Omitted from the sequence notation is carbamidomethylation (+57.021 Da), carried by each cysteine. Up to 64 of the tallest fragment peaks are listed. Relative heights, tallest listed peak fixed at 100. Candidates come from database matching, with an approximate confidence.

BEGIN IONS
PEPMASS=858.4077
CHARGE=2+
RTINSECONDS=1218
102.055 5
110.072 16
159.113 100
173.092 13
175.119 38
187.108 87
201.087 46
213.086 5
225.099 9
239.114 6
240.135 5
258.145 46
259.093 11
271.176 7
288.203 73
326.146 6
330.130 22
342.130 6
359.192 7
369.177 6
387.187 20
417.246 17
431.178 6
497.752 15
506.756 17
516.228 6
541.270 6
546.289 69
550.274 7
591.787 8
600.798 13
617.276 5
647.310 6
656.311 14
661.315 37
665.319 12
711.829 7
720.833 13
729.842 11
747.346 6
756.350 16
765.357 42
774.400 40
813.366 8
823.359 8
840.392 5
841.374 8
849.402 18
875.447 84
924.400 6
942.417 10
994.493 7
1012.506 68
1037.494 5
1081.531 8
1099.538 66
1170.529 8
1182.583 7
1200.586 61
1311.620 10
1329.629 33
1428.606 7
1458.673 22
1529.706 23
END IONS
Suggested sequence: SVAEETSHTIDEEIR
Certainty: 0.99
Modifications: none
Monoisotopic mass: 1714.8010 Da
Precursor mass error: -0.1 ppm
Share of listed intensity explained: 97%
Bond coverage: 13 of 14
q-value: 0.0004
Precursor neutral mass: 1714.801 Da
Residues whose order the peaks leave open: S1-V2
Annotated peaks: imm E at 102.055; imm H at 110.072; a2+ at 159.113; internal-AE-CO at 173.092; y1+ at 175.119; b2+ at 187.108; internal-AE at 201.087; internal-SH at 225.099; internal-HT at 239.114; b3-H2O+ at 240.135; b3+ at 258.145; internal-EE at 259.093; y2-NH3+ at 271.176; y2+ at 288.203; internal-TSH at 326.146; internal-AEE at 330.130; a4+ at 359.192; b4-H2O+ at 369.177; b4+ at 387.187; y3+ at 417.246; internal-AEET at 431.178; y8-H2O++ at 497.752; y8++ at 506.756; b5+ at 516.228; y9-H2O++ at 541.270; y4+ at 546.289; y9++ at 550.274; y10-H2O++ at 591.787; y10++ at 600.798; b6+ at 617.276; y11-H2O++ at 656.311; y5+ at 661.315; y11++ at 665.319; y12-H2O++ at 720.833; y12++ at 729.842; y13-H2O++ at 756.350; y13++ at 765.357; y6+ at 774.400; b8-H2O+ at 823.359; b8+ at 841.374; precursor-H2O++ at 849.402; y7+ at 875.447; b9-H2O+ at 924.400; b9+ at 942.417; y8-H2O+ at 994.493; y8+ at 1012.506; b10-H2O+ at 1037.494; y9-H2O+ at 1081.531; y9+ at 1099.538; b11+ at 1170.529; y10-H2O+ at 1182.583; y10+ at 1200.586; y11-H2O+ at 1311.620; y11+ at 1329.629; b13+ at 1428.606; y12+ at 1458.673; y13+ at 1529.706

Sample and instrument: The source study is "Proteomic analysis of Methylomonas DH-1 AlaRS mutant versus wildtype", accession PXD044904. Sample species: Methylomonas sp. Sample conditions: strain: DH-1; material: cells; medium: nitrate mineral salts medium with 20% methane. Protein cleavage by trypsin. How were the spectra acquired? On Q Exactive Plus, using HCD.